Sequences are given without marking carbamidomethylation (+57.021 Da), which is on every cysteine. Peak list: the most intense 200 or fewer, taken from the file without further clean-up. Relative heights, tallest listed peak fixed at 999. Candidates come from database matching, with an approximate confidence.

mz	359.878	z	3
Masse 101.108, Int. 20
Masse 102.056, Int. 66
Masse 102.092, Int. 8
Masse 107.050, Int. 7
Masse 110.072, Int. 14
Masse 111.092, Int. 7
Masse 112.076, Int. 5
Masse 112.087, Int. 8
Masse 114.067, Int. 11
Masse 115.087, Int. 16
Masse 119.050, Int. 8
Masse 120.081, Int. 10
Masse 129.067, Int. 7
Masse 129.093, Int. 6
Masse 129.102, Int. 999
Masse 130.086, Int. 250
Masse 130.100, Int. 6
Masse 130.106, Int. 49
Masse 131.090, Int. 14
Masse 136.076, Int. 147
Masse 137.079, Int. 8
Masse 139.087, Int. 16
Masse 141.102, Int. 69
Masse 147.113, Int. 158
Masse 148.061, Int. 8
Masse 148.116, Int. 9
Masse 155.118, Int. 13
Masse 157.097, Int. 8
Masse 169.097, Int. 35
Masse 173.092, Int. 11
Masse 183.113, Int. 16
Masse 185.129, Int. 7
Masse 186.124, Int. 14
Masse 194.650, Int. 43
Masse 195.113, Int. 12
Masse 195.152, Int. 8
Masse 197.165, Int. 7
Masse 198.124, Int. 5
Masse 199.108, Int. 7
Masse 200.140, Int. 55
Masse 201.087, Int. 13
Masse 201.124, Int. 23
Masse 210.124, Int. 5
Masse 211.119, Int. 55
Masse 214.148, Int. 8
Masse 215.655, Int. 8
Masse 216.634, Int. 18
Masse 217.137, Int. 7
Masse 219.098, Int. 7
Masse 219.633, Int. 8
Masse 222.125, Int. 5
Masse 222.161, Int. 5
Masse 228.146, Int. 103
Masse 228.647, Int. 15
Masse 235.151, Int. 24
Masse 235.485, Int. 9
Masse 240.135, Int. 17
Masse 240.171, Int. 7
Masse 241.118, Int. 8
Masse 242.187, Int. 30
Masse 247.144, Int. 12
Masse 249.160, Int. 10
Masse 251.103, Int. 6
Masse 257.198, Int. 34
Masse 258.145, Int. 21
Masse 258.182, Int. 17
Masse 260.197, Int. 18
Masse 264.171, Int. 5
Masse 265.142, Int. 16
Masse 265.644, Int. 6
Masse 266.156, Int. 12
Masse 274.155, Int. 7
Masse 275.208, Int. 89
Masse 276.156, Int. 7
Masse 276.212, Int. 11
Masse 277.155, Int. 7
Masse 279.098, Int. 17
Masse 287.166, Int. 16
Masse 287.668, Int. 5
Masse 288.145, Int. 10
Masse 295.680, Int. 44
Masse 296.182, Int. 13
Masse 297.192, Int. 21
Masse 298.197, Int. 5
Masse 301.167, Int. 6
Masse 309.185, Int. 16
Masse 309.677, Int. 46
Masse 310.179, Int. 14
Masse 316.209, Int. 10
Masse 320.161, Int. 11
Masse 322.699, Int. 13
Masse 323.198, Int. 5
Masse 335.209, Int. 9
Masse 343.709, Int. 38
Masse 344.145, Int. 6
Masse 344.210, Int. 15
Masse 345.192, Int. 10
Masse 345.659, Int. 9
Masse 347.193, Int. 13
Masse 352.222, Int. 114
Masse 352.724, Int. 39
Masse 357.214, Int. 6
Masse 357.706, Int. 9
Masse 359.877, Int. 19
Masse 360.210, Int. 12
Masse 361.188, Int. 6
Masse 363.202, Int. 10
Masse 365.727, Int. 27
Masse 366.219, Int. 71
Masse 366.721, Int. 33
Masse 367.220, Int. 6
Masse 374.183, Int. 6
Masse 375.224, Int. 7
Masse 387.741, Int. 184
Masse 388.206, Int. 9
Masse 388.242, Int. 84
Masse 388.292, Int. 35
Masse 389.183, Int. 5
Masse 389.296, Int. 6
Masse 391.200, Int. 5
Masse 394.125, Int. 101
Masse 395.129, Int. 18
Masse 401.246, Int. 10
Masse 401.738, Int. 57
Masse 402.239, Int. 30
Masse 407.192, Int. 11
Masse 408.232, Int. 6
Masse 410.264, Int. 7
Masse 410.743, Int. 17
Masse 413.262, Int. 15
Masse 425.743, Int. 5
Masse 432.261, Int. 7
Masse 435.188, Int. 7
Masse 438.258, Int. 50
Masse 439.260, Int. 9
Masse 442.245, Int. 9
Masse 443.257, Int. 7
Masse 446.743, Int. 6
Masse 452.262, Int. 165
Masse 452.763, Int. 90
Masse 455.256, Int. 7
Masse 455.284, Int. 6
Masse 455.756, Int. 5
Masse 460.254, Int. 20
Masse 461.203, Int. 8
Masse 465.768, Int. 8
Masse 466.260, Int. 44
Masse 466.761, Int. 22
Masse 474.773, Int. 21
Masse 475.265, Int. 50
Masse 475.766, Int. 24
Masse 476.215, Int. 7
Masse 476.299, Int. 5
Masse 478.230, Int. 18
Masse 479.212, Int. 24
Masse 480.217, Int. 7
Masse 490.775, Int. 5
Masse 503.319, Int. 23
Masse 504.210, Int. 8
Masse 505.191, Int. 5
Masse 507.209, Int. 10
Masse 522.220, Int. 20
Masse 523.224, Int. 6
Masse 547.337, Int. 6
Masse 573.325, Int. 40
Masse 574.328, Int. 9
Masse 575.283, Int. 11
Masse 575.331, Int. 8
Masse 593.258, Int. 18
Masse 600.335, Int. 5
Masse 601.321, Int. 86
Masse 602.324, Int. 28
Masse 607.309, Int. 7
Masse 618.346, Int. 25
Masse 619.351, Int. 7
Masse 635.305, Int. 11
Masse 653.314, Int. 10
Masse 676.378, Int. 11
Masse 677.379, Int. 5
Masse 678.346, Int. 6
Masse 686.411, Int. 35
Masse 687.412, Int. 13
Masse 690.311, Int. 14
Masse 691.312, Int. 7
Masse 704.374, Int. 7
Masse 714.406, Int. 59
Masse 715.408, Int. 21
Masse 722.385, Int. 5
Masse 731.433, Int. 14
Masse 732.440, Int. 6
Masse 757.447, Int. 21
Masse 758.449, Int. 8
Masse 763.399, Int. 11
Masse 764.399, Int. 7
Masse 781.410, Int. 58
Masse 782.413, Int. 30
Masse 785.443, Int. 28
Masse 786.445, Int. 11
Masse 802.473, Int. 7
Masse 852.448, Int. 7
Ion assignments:
147.11 y1 +K
276.16 y2 +E
347.19 y3 +A
425.74 y7++
228.15 b2 +AR
455.28 b4 +AR
618.35 b5 +Y
309.68 b5++
731.43 b6 +L
366.22 b6++
802.47 b7 +A
401.74 b7++
466.26 b8++ +E
129.10 y1-H2O
130.09 y1-NH3
258.15 y2-H2O
211.12 b2-NH3
438.26 b4-NH3
219.63 b4-NH3++
600.34 b5-H2O
601.32 b5-NH3
301.17 b5-NH3++
714.41 b6-NH3
357.21 b6-H2O++
357.71 b6-NH3++
785.44 b7-NH3
359.88 prec+++
101.11 imm(K)
102.06 imm(E)
112.09 imm(R-NH3)
136.08 imm(Y)
130.11 y1-H2O M+1
131.09 y1-NH3 M+1
137.08 imm(Y) M+1
148.12 y1 M+1
310.18 b5++ M+1
360.21 prec+++ M+1
366.72 b6++ M+1
367.22 b6++ M+2
402.24 b7++ M+1
439.26 b4-NH3 M+1
466.76 b8++ M+1
602.32 b5-NH3 M+1
619.35 b5 M+1
715.41 b6-NH3 M+1
732.44 b6 M+1
786.45 b7-NH3 M+1
Suggested sequence: ARARYLAEK
Confidence: 99%
Modified residues: none | Monoisotopic mass: 1076.6091 Da | Bond coverage: 6 of 8 | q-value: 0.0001 | Source protein: Elongation factor 2 (Eef2, P58252) | Neutral mass: 1076.612 Da | Order not shown by the fragments: A1-R2, A3-R4

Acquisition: This sample is of Mus musculus origin. Conditions of this sample: fraction: SAX fraction pH 11. Enzyme: trypsin. Fragmentation was carried out by HCD.